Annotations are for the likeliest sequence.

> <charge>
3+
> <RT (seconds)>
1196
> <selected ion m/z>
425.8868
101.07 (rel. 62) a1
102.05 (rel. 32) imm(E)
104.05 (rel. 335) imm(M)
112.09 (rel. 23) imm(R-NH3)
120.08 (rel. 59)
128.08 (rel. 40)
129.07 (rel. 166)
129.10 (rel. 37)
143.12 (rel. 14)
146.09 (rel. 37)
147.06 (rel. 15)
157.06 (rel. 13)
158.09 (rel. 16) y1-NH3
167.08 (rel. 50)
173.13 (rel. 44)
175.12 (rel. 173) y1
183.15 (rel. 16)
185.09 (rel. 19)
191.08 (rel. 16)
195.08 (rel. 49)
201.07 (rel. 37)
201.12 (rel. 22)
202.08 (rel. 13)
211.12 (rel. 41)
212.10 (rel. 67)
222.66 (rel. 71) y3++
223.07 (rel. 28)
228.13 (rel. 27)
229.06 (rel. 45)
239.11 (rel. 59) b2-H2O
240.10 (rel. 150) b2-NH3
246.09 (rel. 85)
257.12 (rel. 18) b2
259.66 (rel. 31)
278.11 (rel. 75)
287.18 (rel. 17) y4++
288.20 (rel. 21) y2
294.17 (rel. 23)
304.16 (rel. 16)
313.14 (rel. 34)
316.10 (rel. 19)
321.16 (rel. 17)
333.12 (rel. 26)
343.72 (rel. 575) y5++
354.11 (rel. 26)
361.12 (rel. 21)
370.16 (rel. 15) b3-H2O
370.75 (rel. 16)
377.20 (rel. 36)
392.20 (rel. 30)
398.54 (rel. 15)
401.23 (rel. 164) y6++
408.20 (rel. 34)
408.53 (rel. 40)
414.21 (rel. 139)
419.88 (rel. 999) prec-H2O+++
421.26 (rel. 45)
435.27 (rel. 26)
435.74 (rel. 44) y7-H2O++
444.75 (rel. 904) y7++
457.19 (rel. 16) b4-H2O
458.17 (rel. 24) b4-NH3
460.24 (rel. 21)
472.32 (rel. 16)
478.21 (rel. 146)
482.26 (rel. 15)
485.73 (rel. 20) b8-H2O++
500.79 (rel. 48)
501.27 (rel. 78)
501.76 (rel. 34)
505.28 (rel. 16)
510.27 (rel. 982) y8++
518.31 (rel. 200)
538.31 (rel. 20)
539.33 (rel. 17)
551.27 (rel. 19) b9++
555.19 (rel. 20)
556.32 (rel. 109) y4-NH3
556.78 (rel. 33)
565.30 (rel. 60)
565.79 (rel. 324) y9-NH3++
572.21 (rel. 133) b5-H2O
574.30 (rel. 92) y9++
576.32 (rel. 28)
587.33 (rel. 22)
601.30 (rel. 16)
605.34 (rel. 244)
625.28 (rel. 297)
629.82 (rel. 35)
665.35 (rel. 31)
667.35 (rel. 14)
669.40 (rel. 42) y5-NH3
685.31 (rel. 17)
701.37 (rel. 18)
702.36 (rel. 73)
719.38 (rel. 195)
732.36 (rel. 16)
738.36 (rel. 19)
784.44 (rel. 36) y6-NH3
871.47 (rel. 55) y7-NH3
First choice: QQMSDLERLR (very high, 99%)
PTMs: none | Chemical formula: C51H90N18O18S | Theoretical neutral mass: 1274.6401 Da | Mass error: -1.2 ppm | Intensity explained: 62% | Protein's organism: Akkermansia muciniphila | Neutral mass: 1274.639 Da | Order taken from the database: none
Likely co-fragmented peptide: MNSPFVR, charge 2, m/z 425.72; its peaks: 246.09 = b2 | 333.12 = b3 | 421.26 = y3 | 518.31 = y4 | 605.34 = y5 | 719.38 = y6

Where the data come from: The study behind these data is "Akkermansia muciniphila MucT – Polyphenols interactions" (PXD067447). Source organism: Akkermansia muciniphila ATCC BAA-835. Conditions of this sample: strain: MucT (ATCC BAA-835); material: cells; medium: basal medium; treatment: vehicle control; time: 12 h. The proteins had been digested by trypsin. The spectra come from Orbitrap Exploris 480, and fragmentation was by HCD.